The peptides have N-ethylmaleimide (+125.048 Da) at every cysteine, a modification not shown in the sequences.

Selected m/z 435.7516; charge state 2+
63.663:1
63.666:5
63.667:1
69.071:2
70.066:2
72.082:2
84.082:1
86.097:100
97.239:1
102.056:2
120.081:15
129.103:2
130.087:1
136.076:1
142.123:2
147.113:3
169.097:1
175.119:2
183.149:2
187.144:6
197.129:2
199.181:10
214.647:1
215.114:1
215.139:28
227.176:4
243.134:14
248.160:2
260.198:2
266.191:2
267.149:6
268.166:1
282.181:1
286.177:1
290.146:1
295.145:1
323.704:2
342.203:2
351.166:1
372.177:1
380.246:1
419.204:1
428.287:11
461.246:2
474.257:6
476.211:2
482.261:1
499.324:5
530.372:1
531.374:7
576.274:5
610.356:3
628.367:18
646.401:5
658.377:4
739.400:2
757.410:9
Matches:
#1 IEEAPALK, probability 99%
Modifications: none | Calculated mass: 869.4858 Da | Explained intensity: 65% | Bond coverage: 6 of 7 | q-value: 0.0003 | Source protein: Serine/threonine-protein phosphatase 2B catalytic subunit 2 (Pp2B-14D, Q27889)
Fragment matches:
70.07  P immonium
84.08  K-17 immonium
86.10  L/I immonium
102.06  E immonium
129.10  y(1)-18
130.09  y(1)-17
147.11  y(1)
169.10  int. AP
214.65  y(4)(2+)
215.14  a(2)
243.13  b(2)
260.20  y(2)
282.18  int. PAL
372.18  b(3)
428.29  y(4)
499.32  y(5)
610.36  y(6)-18
628.37  y(6)
739.40  y(7)-18
757.41  y(7)

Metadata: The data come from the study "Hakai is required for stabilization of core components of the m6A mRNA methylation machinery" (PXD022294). The biological source of the sample is Drosophila melanogaster. Recorded for this sample: strain: S2R+; material: cells; silac mix: Hakai knockdown (heavy) vs lacZ control knockdown (light), forward. Proteolysis was carried out with trypsin. MS/MS on Q Exactive Plus, fragmentation by HCD.